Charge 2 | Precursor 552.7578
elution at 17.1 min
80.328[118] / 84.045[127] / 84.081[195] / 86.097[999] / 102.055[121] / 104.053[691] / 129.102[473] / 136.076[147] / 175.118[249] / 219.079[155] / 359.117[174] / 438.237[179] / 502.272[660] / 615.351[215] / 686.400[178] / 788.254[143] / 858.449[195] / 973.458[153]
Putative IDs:
1. MDGDAIAANAR - 0.99
PTMs: none
Formula: C43H73N15O17S
Calculated mass: 1103.5030 Da
Mass error: -1.7 ppm
Taxon: Caulobacter vibrioides
Observed mass: 1103.501 Da
Order taken from the database: G3-D4, A7-A10
Identified fragments:
80.328[118] [none] / 84.045[127] [none] / 84.081[195] [none] / 86.097[999] [imm L/I] / 102.055[121] [none] / 104.053[691] [imm M] / 129.102[473] [none] / 136.076[147] [none] / 175.118[249] [y1] / 219.079[155] [a2] / 359.117[174] [internal-DGDA] / 438.237[179] [none] / 502.272[660] [y5] / 615.351[215] [y6] / 686.400[178] [y7] / 788.254[143] [none] / 858.449[195] [y9] / 973.458[153] [y10]

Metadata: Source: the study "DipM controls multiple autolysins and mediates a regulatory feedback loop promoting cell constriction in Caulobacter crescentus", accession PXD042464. Species sampled: Caulobacter vibrioides. enzyme=trypsin. Instrument: Q Exactive Plus; fragmentation: HCD.